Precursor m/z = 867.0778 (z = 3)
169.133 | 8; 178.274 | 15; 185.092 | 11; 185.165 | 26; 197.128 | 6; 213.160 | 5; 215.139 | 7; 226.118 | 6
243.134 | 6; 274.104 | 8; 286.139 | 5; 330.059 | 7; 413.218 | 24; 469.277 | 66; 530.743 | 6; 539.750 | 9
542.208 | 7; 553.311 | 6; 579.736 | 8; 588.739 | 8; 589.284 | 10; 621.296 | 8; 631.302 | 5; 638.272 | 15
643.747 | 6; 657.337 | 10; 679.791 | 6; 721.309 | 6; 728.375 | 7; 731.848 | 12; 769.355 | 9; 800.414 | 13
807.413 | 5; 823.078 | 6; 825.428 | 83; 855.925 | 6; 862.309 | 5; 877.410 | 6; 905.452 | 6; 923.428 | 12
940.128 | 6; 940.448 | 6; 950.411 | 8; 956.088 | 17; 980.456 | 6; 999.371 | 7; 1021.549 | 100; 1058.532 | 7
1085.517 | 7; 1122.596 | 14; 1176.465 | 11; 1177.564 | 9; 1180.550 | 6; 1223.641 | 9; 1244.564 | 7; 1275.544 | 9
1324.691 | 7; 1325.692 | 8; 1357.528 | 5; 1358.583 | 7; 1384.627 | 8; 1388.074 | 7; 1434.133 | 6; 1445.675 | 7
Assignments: no ion series assigned
Sequences that fit: not identified
Neutral mass: 2598.212 Da

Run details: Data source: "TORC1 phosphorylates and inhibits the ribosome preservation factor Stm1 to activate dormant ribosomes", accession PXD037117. Species listed for the study: Saccharomyces cerevisiae and Homo sapiens. Sample conditions: extract: phosphopeptides (Fe(III)-IMAC enrichment). The instrument was Orbitrap Fusion Lumos.